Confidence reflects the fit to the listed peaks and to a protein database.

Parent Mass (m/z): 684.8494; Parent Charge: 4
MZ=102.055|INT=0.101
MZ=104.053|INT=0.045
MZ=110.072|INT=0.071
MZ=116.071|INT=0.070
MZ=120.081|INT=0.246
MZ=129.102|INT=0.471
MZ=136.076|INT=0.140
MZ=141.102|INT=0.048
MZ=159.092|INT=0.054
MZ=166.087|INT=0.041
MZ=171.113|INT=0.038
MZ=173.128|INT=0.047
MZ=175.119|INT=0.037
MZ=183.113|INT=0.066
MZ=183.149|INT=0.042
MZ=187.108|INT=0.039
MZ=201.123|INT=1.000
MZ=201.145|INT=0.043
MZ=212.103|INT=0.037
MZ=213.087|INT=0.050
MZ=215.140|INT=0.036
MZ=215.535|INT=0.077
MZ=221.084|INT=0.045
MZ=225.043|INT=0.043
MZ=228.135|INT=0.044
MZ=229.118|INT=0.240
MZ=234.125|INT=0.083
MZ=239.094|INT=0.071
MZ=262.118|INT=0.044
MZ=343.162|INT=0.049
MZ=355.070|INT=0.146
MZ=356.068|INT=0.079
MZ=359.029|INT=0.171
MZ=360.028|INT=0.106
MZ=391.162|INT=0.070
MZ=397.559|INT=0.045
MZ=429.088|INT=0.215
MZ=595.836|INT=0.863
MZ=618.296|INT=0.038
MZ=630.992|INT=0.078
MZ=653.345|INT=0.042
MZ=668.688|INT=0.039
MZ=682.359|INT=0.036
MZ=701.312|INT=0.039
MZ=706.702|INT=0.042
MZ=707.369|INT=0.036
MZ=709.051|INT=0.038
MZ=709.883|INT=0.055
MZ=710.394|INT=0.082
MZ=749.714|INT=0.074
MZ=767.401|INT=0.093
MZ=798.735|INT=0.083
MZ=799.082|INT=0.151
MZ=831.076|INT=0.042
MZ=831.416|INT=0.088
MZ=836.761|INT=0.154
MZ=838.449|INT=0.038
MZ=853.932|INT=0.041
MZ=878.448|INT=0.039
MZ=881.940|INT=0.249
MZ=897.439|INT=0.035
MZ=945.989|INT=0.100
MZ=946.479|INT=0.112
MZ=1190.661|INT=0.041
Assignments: immonium E 102.055, immonium F 120.081, immonium Y 136.076, y1 175.119, a2 201.123, internal PN 212.103, internal DP 213.087, internal LN 228.135, b2 229.118, internal NF-28 234.125, internal NF 262.118, b3 343.162, internal NFE 391.162, y10^3 397.559, y10^2 595.836, y17^3 630.992, y11^2 653.345, y18^3 668.688, y19^3 706.702, y12^2 709.883, y20^3 749.714, y13^2 767.401, y21^3 798.735, y22^3 836.761, y16^2 881.940, y17^2 945.989, y10 1190.661
Peptide call: DLNFENLKGGDDLDPNYVLSSRVR
Probability: 0.99
Competing matches: n/a
Modifications: none
Theoretical neutral mass: 2735.3515 Da
Precursor error: +6.2 ppm
Matched intensity: 59%
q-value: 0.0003
Protein: creatine kinase (C7ASM1)
Protein positions: 109-132
Precursor neutral mass: 2735.368 Da

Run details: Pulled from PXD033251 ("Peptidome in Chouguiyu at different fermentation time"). This one is from Siniperca chuatsi. Fish homogenised in 0.01 M HCl, ethanol precipitation of protein, desalting, lyophilisation, Oasis HLB and MCX cleanup; Easy-nLC 1200 C18 90 min gradient, Q Exactive HF-X positive mode, m/z 350-1500, data-dependent top-20 MS/MS. Sample details: material: fermented fish (Chouguiyu); treatment: spontaneous fermentation; time: 8 days fermentation; extract: peptide extract (0.01 M HCl, ethanol deproteinised). A protease was not used on the sample before the peptides were measured. The method of fragmentation was HCD.